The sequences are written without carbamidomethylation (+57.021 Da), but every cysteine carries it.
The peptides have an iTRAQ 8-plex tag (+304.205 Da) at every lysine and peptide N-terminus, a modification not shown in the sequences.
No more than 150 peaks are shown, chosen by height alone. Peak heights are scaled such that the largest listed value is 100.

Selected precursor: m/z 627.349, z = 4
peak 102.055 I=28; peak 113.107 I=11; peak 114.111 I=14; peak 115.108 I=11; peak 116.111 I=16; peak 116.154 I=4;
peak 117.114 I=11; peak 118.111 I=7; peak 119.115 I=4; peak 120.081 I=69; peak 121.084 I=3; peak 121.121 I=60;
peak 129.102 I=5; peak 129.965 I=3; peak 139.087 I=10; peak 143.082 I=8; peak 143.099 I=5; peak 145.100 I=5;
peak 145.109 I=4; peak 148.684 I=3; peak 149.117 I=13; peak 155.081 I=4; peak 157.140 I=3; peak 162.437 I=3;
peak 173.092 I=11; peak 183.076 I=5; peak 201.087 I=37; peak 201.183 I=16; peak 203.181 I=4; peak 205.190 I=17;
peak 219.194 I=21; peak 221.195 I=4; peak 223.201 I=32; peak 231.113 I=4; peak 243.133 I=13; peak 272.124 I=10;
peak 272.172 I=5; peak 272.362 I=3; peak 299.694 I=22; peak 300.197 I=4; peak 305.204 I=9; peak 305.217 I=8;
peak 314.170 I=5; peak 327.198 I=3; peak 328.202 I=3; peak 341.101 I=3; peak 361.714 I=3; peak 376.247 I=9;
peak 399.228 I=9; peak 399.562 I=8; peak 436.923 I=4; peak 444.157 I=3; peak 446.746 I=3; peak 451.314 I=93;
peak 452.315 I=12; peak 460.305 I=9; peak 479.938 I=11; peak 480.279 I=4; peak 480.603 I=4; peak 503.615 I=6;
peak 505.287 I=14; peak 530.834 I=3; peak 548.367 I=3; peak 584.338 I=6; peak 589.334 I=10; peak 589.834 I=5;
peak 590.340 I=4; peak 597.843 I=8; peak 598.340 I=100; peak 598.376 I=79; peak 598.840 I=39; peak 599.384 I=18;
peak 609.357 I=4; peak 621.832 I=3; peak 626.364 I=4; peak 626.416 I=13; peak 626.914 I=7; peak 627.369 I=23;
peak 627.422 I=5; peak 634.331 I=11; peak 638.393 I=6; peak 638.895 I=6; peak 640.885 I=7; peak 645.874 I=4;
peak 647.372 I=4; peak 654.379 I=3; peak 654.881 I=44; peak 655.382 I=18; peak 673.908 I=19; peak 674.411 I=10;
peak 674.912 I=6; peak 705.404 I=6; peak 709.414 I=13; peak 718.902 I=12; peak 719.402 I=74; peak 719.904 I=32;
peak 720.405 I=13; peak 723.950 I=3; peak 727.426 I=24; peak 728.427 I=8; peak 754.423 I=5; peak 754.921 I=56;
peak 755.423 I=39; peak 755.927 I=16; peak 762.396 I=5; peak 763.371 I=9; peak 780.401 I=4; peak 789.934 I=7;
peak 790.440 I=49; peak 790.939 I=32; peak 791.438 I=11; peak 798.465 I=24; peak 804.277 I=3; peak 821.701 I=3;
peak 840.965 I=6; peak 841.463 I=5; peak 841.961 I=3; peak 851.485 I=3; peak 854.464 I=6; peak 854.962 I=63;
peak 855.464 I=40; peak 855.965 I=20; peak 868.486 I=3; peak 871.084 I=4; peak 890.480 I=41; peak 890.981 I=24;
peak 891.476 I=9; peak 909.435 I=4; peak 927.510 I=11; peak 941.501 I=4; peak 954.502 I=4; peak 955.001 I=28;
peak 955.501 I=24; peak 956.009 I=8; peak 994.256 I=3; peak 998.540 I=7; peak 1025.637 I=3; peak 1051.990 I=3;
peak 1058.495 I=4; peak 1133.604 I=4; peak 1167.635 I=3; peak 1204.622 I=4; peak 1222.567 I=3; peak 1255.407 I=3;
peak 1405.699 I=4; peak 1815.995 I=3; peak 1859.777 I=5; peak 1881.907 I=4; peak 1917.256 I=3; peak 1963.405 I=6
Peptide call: AEEEKLEAAEAEFK (prob. 99%)
PTMs: only the fixed ones
Elemental formula: C90[13C]21H180N25[15N]3O36
Calculated monoisotopic mass: 2505.3731 Da
Intensity explained: 70%
Backbone bonds with an ion: 13 of 13
Neutral mass: 2505.367 Da
Order not shown by the fragments: none
Marked peaks:
102.055 → immonium E
113.107 → tag reporter
114.111 → tag reporter
115.108 → tag reporter
116.111 → tag reporter
117.114 → tag reporter
118.111 → tag reporter
119.115 → tag reporter
121.121 → tag reporter
143.082 → int(AA)
173.092 → int(EA-CO)
183.076 → int(EA-H2O)
201.087 → int(EA)
243.133 → int(LE)
272.124 → int(EAA)
299.694 → y2^2+
300.197 → y2^2+ isotope
305.217 → intact tag
314.170 → int(LEA)
376.247 → b1
451.314 → y1
452.315 → y1 isotope
505.287 → b2
589.334 → b5-H2O^2+
589.834 → b5-H2O^2+ isotope
590.340 → b5-H2O^2+ 2nd isotope
598.340 → b5^2+
598.376 → y2
598.840 → b5^2+ isotope
599.384 → y2 isotope
634.331 → b3
645.874 → b6-H2O^2+
654.881 → b6^2+
655.382 → b6^2+ isotope
709.414 → y3-H2O
719.402 → b7^2+
719.904 → b7^2+ isotope
720.405 → b7^2+ 2nd isotope
727.426 → y3
728.427 → y3 isotope
754.921 → b8^2+
755.423 → b8^2+ isotope
755.927 → b8^2+ 2nd isotope
763.371 → b4
790.440 → b9^2+
790.939 → b9^2+ isotope
791.438 → b9^2+ 2nd isotope
798.465 → y4
854.962 → b10^2+
855.464 → b10^2+ isotope
855.965 → b10^2+ 2nd isotope
890.480 → b11^2+
890.981 → b11^2+ isotope
891.476 → b11^2+ 2nd isotope
927.510 → y5
955.001 → b12^2+
955.501 → b12^2+ isotope
956.009 → b12^2+ 2nd isotope
998.540 → y6

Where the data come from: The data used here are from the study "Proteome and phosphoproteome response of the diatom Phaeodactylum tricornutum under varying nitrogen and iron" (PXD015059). The sample analysed here came from Phaeodactylum tricornutum. Conditions of this sample: material: cells; fraction: fraction 2. The instrument was LTQ Orbitrap Velos.